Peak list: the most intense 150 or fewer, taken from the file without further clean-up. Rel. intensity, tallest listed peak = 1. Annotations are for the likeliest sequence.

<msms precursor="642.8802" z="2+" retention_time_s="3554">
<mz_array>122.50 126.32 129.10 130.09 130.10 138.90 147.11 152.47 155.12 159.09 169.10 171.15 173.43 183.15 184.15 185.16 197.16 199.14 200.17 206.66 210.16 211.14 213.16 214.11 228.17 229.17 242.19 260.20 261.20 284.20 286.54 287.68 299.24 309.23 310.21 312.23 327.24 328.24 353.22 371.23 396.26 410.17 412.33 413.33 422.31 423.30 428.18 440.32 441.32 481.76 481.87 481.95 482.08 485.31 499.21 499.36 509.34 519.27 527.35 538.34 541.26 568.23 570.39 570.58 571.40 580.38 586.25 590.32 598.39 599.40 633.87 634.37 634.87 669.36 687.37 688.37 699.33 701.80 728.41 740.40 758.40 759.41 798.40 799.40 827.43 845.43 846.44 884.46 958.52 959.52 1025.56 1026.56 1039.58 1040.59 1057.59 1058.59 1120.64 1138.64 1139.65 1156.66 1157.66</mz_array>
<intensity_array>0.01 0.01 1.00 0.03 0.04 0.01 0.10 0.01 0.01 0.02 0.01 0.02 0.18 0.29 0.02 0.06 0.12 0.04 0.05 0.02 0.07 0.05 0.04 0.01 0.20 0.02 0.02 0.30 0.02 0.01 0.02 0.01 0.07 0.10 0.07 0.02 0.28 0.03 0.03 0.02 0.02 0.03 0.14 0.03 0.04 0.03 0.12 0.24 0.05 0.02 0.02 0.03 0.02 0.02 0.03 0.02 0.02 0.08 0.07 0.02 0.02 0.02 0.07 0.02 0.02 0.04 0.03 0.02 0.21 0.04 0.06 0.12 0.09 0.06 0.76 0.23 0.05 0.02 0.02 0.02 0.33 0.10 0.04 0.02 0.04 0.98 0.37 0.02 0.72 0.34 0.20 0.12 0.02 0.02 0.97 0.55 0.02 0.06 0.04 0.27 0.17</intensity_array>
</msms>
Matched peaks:
* 129.10 = y1-H2O
* 845.43 = y9
* 1057.59 = y11
* 687.37 = y7
* 958.52 = y10
* 1058.59 = y11 isotope
* 846.44 = y9 isotope
* 959.52 = y10 isotope
* 758.40 = y8
* 260.20 = y2
* 327.24 = b3
* 1156.66 = y12
* 440.32 = b4
* 688.37 = y7 isotope
* 598.39 = b6
* 228.17 = b2
* 1025.56 = b11
* 1157.66 = y12 isotope
* 412.33 = a4
* 428.18 = int PAGSD
* 1026.56 = b11 isotope
* 634.37 = precursor-NH3++
* 759.41 = y8 isotope
* 309.23 = b3-H2O
* 147.11 = y1
* 634.87 = precursor-NH3++ isotope
* 519.27 = y5
* 527.35 = b5
* 299.24 = a3
* 210.16 = b2-H2O
* 310.21 = b3-NH3
* 570.39 = a6
* 185.16 = int VI-CO
* 669.36 = y7-H2O
* 633.87 = precursor-H2O++
* 1138.64 = b12
* 200.17 = a2
* 211.14 = b2-NH3
* 441.32 = b4 isotope
* 580.38 = b6-H2O
* 213.16 = int VI
* 599.40 = b6 isotope
* 130.10 = y1-H2O isotope
* 199.14 = int VV
* 422.31 = b4-H2O
* 827.43 = y9-H2O
* 328.24 = b3 isotope
* 423.30 = b4-NH3
* 130.09 = y1-NH3
* 413.33 = a4 isotope
* 740.40 = y8-H2O
* 571.40 = a6 isotope
* 541.26 = int PAGSDL
* 171.15 = int VV-CO
* 261.20 = y2 isotope
* 1039.58 = y11-H2O
* 371.23 = int VISA
* 1120.64 = b12-H2O
* 499.36 = a5
* 229.17 = b2 isotope
* 1040.59 = y11-H2O isotope
* 312.23 = int VVI
* 242.19 = y2-H2O
* 590.32 = y6
* 509.34 = b5-H2O
* 169.10 = int AP
Assignment: KVVISAPAGSDLK (confidence 99%)
Modified residues: none
Chemical formula: C57H101N15O18
Explained intensity: 89%
From protein: Glyceraldehyde 3-phosphate dehydrogenase domain protein (CLOSTASPAR_02116, C0CYN9)
Residues: 41-53
Taxon: [Clostridium] asparagiforme
Observed mass: 1283.746 Da

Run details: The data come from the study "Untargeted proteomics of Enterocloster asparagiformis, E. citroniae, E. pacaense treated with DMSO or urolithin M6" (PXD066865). Sample details: material: cell lysate; treatment: vehicle (DMSO); time: 4 h. Protease used: trypsin. MS used: Orbitrap Fusion.